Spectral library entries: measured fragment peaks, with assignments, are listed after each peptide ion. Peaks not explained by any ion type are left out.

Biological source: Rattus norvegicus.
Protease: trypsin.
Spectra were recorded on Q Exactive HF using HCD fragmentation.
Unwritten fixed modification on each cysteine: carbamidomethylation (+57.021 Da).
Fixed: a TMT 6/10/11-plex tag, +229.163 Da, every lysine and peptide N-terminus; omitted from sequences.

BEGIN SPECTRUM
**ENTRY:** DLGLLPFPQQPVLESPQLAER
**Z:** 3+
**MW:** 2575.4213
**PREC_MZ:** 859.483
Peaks
1. 101.071=67 Imm-Q
2. 120.081=152 Imm-F
3. 175.119=154 y1
4. 230.171=180 tag ion
5. 354.177=578 int(PQQ)
6. 515.305=107 b3
7. 600.397=73 a4
8. 628.388=462 b4
9. 674.867=67 y12-H2O^2
10. 741.472=999 b5
11. 800.427=244 y7
12. 838.530=103 b6
13. 929.475=209 y8
14. 957.598=127 a7
15. 985.593=592 b7
16. 1042.553=207 y9
17. 1141.627=100 y10
18. 1210.706=81 b9
19. 1238.673=845 y11
20. 1366.738=86 y12
END SPECTRUM
Certainty: 99%

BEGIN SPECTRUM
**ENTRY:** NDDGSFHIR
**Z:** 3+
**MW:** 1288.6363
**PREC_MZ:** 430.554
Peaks
1. 110.072=999 Imm-H
2. 112.087=36 Imm-R-NH3
3. 120.081=248 Imm-F
4. 175.119=193 y1
5. 213.134=84 y3^2
6. 230.170=198 tag ion
7. 288.202=115 y2
8. 344.213=36 b1
9. 425.264=176 y3
10. 459.241=100 b2
11. 572.333=80 y4
12. 574.264=99 b3
13. 631.290=91 b4
14. 659.366=38 y5
15. 690.327=39 a5
16. 718.323=64 b5
END SPECTRUM
Certainty: 99%

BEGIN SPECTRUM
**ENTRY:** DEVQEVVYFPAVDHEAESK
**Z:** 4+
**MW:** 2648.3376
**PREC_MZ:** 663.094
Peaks
1. 101.072=196 Imm-Q
2. 102.056=422 Imm-E
3. 110.072=246 Imm-H
4. 120.081=299 Imm-F
5. 136.076=605 Imm-Y
6. 230.170=296 tag ion
7. 376.276=466 y1
8. 463.311=185 y2
9. 465.247=256 y6^2
10. 474.239=236 b2
11. 573.308=531 b3
12. 592.349=167 y3
13. 656.342=999 y10^2
14. 701.369=391 b4
15. 729.875=295 y11^2
16. 792.429=332 y5
17. 811.413=235 y12^2
18. 830.410=996 b5
19. 929.485=616 b6
20. 1028.544=218 b7
END SPECTRUM
Certainty: 99%